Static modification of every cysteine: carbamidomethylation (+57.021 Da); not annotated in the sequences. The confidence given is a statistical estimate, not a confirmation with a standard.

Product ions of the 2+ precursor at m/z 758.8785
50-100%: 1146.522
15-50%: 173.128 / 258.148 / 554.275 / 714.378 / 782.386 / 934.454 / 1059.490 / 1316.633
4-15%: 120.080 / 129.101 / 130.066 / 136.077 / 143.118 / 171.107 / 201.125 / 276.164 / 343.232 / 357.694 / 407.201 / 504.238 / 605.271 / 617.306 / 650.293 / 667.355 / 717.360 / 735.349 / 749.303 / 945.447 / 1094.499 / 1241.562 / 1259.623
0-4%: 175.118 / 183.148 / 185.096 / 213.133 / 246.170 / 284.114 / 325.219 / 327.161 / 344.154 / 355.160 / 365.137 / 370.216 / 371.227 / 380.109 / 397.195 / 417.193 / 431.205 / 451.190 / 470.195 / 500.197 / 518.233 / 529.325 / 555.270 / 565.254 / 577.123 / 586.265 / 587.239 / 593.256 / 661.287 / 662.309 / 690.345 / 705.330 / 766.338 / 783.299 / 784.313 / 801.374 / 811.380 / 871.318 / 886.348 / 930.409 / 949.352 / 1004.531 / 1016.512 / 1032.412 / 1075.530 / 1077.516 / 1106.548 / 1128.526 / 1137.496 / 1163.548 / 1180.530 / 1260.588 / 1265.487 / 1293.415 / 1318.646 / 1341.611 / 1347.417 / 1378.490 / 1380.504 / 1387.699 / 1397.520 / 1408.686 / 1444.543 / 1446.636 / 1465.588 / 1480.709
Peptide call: SIGISNYDIFMTR
Assignment confidence: 0.99
Monoisotopic mass: 1515.7392 Da
Precursor mass error: +2.2 ppm
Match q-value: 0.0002
Taxon: Cucumis melo
Stretches of unproven order: S1-I2
Fragment ions:
120.080: imm. F
136.077: imm. Y
173.128: a(2)+
175.118: y(1)+
201.125: b(2)+
258.148: b(3)+
276.164: y(2)+
343.232: a(4)+
371.227: b(4)+
407.201: y(3)+
554.275: y(4)+
555.270: b(6)-NH3+
565.254: y(9)-NH3++
650.293: y(11)-NH3++
667.355: y(5)+
717.360: b(7)-H2O+
782.386: y(6)+
945.447: y(7)+
1059.490: y(8)+
1128.526: y(9)-H2O+
1146.522: y(9)+
1259.623: y(10)+
1316.633: y(11)+

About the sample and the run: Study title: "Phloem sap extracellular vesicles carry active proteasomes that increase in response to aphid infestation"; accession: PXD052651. Species: Cucumis melo var. momordica. Proteolytic enzyme: trypsin. Data were collected on TripleTOF 5600.